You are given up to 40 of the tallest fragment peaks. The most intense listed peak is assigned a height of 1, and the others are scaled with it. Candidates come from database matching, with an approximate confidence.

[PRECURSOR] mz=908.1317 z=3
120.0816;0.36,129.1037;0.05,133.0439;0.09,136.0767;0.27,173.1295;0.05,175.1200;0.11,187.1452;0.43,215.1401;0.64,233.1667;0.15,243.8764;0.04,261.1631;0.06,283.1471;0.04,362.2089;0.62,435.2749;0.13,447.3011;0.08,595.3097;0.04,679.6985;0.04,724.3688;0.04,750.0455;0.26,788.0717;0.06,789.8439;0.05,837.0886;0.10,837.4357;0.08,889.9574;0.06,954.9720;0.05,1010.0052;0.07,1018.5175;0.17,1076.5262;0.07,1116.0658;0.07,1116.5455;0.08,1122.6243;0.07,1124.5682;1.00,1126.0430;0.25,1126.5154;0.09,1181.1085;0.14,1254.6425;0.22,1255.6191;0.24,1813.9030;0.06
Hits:
1. TIFIPDKEC[+57.0215]QRPDLLATSSDFLR, 0.90
Calculated monoisotopic mass: 2721.3796 Da
Error: -2.3 ppm
Bond coverage: 9 of 22
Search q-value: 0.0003
Protein match: WD repeat-containing protein LWD1 (LWD1, Q9LPV9)
Position in protein: 87-109
Protein's organism: Arabidopsis thaliana
Neutral mass: 2721.373 Da
Identified fragments: 175.1200 is y1; 435.2749 is y3; 724.3688 is y6; 1122.6243 is y10; 889.9574 is y15++; 1018.5175 is y17++; 1124.5682 is y19++; 1181.1085 is y20++; 1254.6425 is y21++; 215.1401 is b2; 362.2089 is b3; 1010.0052 is y17-NH3++; 1116.0658 is y19-NH3++; 187.1452 is a2; 233.1667 is internal IF-CO; 261.1631 is internal IF; 120.0816 is immonium F; 133.0439 is immonium C(cam)

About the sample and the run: Material from Arabidopsis thaliana was analysed. The digest was prepared with trypsin. Fragmentation by HCD; spectra measured on Orbitrap Exploris 480.